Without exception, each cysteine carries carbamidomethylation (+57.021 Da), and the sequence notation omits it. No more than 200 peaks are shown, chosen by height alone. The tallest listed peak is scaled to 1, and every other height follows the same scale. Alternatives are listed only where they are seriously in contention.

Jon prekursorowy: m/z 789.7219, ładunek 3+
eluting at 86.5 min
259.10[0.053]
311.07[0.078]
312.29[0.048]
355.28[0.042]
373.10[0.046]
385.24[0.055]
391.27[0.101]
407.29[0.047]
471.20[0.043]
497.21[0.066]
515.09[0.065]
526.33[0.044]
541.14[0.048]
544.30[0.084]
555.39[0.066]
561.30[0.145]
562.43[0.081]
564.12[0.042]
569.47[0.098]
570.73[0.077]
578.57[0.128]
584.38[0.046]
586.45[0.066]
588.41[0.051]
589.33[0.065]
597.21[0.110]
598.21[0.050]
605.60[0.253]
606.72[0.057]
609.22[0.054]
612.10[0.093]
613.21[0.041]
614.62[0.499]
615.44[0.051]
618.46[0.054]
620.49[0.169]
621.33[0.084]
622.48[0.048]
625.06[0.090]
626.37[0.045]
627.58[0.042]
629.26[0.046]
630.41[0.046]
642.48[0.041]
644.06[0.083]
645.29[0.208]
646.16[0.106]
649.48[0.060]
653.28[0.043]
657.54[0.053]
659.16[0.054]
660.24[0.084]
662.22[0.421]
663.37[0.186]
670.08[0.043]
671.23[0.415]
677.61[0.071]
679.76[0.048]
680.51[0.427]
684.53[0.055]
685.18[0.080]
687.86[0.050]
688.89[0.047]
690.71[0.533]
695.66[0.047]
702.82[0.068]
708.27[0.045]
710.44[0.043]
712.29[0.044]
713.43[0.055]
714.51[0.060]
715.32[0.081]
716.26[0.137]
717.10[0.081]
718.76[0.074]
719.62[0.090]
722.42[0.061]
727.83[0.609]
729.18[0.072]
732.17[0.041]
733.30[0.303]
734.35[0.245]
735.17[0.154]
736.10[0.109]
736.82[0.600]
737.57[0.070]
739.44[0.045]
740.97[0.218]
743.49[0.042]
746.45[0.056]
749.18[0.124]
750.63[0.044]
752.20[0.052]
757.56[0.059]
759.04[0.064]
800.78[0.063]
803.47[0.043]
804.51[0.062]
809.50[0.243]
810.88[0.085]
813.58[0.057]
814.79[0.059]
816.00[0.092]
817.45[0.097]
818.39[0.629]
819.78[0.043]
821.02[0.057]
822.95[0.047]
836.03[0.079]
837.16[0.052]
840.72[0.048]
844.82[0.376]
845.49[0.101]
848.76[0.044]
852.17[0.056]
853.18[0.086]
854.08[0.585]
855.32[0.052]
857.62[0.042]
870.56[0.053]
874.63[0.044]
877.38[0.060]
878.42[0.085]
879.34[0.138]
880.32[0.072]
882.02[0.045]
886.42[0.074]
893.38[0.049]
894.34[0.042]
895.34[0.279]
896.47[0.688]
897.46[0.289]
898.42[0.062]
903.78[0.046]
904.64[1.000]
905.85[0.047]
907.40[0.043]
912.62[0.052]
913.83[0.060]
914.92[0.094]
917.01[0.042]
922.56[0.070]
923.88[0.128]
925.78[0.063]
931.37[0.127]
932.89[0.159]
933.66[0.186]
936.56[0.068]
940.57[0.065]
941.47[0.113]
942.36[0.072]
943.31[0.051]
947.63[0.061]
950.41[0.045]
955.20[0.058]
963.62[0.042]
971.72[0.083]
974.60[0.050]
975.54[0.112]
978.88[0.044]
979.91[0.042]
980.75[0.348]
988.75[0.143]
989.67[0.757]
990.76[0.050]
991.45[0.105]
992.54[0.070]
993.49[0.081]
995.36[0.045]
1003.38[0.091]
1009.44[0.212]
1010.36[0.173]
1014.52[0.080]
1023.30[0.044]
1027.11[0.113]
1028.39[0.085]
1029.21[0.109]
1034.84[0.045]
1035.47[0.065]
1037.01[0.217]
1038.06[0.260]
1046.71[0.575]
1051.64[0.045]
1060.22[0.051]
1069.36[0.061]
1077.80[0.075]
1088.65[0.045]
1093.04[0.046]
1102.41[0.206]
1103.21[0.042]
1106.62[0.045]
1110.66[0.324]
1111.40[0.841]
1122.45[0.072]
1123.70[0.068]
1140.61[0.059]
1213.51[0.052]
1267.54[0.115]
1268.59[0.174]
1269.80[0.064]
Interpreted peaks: y3 391.27, y5 561.30, y6 662.22, y7 733.30, y8 896.47, y9 1009.44, b10 941.47, b11 1028.39, b13^2 614.62, b15^2 736.82, b16^2 818.39, b22^2 1110.66, y6-NH3 645.29, y7-H2O 715.32, y7-NH3 716.26, y8-H2O 878.42, y8-NH3 879.34, y9-H2O 991.45, y6-NH3 13C 646.16, y6 13C 663.37, y7-NH3 13C 717.10, y8-NH3 13C 880.32, y8 13C 897.46, b10 13C 942.36, y9-H2O 13C 992.54, y9 13C 1010.36
Hits:
1. TITGPKSQGASQAMLYATGLNEE | confident
Monoisotopic mass: 2366.1424 Da | Precursor mass error: +0.6 ppm | Backbone bonds with an ion: 10 of 22 | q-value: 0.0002 | From protein: Dihydroxy-acid dehydratase, mitochondrial (SPAC17G8.06c, Q10318) | Location: 43-65 | Organism: Schizosaccharomyces pombe | Neutral mass: 2366.144 Da | Order taken from the database: T1-A10, Q12-A13, G19-L20, N21-E22

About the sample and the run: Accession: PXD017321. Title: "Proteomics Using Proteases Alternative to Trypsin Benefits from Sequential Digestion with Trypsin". This sample is of Schizosaccharomyces pombe OY26 origin. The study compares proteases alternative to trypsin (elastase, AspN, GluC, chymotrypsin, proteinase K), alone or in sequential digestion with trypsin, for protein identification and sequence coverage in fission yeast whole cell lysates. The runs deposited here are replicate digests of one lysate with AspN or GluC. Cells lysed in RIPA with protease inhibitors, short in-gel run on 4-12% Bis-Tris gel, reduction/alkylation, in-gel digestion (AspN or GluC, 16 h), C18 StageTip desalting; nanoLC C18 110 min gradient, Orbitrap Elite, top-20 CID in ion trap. The sample: strain: oy26; material: whole cell lysate; extract: in-gel digest with GluC. The proteins underwent Glu-C digestion. Instrument: LTQ Orbitrap Elite, CID. Fragment masses are of low resolution, good to about 0.5 m/z.